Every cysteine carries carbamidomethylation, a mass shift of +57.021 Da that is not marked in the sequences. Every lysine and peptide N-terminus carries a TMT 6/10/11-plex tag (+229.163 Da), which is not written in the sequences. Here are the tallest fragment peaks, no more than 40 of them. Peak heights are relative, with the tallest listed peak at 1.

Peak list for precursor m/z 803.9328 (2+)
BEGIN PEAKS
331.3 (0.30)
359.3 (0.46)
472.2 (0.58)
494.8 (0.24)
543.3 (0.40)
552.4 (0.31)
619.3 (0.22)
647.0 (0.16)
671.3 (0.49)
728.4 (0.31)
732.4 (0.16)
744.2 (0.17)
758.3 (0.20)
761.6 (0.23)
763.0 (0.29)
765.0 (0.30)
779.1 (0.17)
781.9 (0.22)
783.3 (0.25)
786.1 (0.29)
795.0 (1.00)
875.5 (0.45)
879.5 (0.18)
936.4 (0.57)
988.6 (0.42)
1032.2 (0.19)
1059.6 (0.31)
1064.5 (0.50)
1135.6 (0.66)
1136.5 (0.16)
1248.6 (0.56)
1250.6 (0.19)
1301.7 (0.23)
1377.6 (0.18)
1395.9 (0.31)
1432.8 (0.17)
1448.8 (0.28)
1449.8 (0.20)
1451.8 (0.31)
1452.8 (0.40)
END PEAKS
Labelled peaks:
331.3 → a1
359.3 → b1
472.2 → b2
543.3 → b3
619.3 → y5
671.3 → b4
728.4 → b5
732.4 → y6
795.0 → parent-H2O++
875.5 → b6
879.5 → y7
936.4 → y8
988.6 → b7
1059.6 → b8
1064.5 → y9
1135.6 → y10
1136.5 → y10 M+1
1248.6 → y11
1301.7 → b10
1432.8 → b11
Top candidate: ELAQGFLANQMR (0.99)
Modified residues: only the fixed ones
Theoretical neutral mass: 1605.8500 Da
Matched intensity: 62%
Bonds covered: 10 of 11
Protein's organism: Mus musculus
Observed mass: 1605.851 Da

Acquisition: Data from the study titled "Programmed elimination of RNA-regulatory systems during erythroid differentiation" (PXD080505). Organisms in this study: Homo sapiens and Mus musculus. Sample details: material: sorted blood reticulocytes; method: TMT multiplexed, SPS-MS3 with FAIMS; fraction: BPRP fraction 12. Digestion was done with trypsin. Precursors were fragmented using CID. Fragments were measured at unit resolution, so match them within 0.5 m/z.